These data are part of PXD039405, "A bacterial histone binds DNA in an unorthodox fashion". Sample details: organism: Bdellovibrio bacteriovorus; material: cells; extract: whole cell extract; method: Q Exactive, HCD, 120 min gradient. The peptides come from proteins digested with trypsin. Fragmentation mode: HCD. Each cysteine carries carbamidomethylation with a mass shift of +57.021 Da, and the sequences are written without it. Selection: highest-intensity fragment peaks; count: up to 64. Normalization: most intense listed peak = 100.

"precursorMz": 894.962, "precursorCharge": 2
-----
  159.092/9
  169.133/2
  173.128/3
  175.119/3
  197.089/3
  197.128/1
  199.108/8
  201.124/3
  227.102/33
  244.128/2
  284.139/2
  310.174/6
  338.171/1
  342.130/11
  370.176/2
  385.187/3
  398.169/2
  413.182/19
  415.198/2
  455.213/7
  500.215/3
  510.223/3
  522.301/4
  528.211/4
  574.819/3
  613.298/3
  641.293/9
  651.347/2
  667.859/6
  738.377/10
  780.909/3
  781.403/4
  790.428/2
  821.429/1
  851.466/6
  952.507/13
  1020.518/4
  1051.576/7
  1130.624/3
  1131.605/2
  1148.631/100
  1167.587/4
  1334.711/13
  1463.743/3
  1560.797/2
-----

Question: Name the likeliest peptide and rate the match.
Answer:
#1 IDPEWPVTLSETFVR (0.99)

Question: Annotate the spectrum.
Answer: y10 1148.631, internal-PE 227.102, internal-PEW 413.182, y8 952.507, y11 1334.711, internal-DPE 342.130, y6 738.377, b5 641.293, imm. W 159.092, internal-PE-28 199.108, y9 1051.576, b4 455.213, y7 851.466, y11^2 667.859, internal-DPEW 528.211, y4 522.301, a2 201.124, y12 1463.743, y1 175.119, y13^2 780.909, y10-18 1130.624, y10^2 574.819, a5 613.298, y10-17 1131.605, y13 1560.797, y5 651.347, internal-WP 284.139, internal-PV-28 169.133, internal-PV 197.128

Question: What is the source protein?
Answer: beta-N-acetylhexosaminidase (B9G79_17560, A0A1Z3NCQ7, Bdellovibrio bacteriovorus), residues 228 to 242 (shared; other genes: 1).

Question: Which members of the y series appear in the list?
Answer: y1, y4, y5, y6, y7, y8, y9, y10, y11, y12 and y13.